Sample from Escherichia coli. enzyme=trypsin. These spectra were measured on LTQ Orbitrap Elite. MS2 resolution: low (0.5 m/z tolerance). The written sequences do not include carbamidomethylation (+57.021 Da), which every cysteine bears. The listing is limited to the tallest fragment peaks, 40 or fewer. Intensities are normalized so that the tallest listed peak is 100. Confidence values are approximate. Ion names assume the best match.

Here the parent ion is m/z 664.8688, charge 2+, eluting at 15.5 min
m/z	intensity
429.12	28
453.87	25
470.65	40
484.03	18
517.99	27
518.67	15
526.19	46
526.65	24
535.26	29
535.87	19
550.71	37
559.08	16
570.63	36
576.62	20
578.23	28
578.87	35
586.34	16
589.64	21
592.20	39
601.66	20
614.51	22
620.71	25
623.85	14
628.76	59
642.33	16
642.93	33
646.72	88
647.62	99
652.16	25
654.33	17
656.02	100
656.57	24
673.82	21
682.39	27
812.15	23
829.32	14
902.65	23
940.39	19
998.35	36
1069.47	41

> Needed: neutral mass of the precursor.
Applying (m/z − 1.00728) × 2 yields 1327.723 Da.

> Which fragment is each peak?
614.51 [y11^2], 429.12 [b4], 526.19 [b5 +P], 654.33 [b6 +Q], 940.39 [b9 +TGK], 470.65 [b9^2], 1069.47 [b10 +E], 535.26 [b10^2], 656.02 [parent-18^2]

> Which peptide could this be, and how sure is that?
TGRNPQTGKEIK
Estimated probability: 0.99
Other candidates: none

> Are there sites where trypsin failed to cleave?
2 (after R3 and K9).